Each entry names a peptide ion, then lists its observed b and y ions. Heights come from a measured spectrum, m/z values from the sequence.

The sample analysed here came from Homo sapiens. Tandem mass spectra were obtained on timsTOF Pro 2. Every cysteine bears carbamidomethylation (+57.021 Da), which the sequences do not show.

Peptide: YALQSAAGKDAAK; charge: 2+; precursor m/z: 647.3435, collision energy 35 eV
1. 235.108 / 66 b2
2. 289.187 / 72 y3
3. 348.192 / 34 b3
4. 563.282 / 47 b5
5. 589.330 / 58 y6
6. 634.320 / 18 b6
7. 660.367 / 55 y7
8. 705.357 / 86 b7
9. 731.405 / 35 y8
10. 818.437 / 89 y9
11. 946.495 / 100 y10
12. 1059.579 / 61 y11
13. 1076.537 / 35 b11

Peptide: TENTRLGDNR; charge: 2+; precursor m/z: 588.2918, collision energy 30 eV
1. 231.098 / 82 b2
2. 289.162 / 91 y2
3. 404.189 / 75 y3
4. 446.188 / 100 b4
5. 461.210 / 67 y4
6. 574.294 / 54 y5
7. 887.422 / 79 b8
8. 1001.465 / 46 b9

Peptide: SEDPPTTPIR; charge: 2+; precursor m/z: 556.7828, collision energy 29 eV
1. 217.082 / 25 b2
2. 332.109 / 38 b3
3. 385.256 / 33 y3
4. 429.162 / 34 b4
5. 486.303 / 20 y4
6. 526.214 / 26 b5
7. 587.351 / 27 y5
8. 627.262 / 15 b6
9. 684.404 / 100 y6
10. 728.310 / 20 b7
11. 781.457 / 92 y7
12. 896.484 / 59 y8
13. 938.447 / 16 b9

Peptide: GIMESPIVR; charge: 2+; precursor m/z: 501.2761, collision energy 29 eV
1. 387.271 / 7 y3
2. 431.196 / 19 b4
3. 484.324 / 59 y4
4. 518.228 / 18 b5
5. 571.356 / 77 y5
6. 615.281 / 17 b6
7. 700.399 / 100 y6
8. 831.439 / 74 y7
9. 944.523 / 14 y8

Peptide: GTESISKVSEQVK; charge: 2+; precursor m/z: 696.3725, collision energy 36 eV
1. 375.151 / 100 b4
2. 575.267 / 58 b6
3. 689.383 / 94 y6
4. 802.430 / 47 b8
5. 817.478 / 60 y7
6. 889.463 / 73 b9
7. 904.510 / 94 y8
8. 1017.594 / 56 y9
9. 1104.626 / 16 y10

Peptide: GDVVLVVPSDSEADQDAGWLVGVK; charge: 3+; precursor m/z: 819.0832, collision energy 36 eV
1. 272.124 / 46 b3
2. 303.203 / 63 y3
3. 371.193 / 58 b4
4. 402.271 / 84 y4
5. 484.277 / 38 b5
6. 515.355 / 54 y5
7. 583.345 / 100 b6
8. 682.413 / 67 b7
9. 694.346 / 45 y13++
10. 701.434 / 62 y6
11. 737.862 / 27 y14++
12. 758.456 / 37 y7
13. 795.376 / 52 y15++
14. 829.493 / 44 y8
15. 887.418 / 82 y17++
16. 936.952 / 48 y18++
17. 944.520 / 38 y9
18. 981.525 / 8 b10
19. 986.487 / 21 y19++
20. 1043.029 / 41 y20++
21. 1072.579 / 25 y10
22. 1187.605 / 27 y11
23. 1268.637 / 10 b13

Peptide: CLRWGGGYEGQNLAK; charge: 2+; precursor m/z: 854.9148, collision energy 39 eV
1. 331.234 / 100 y3
2. 922.463 / 28 y8
3. 950.430 / 62 b8
4. 1136.494 / 11 b10
5. 1378.596 / 21 b12
6. 1562.717 / 38 b14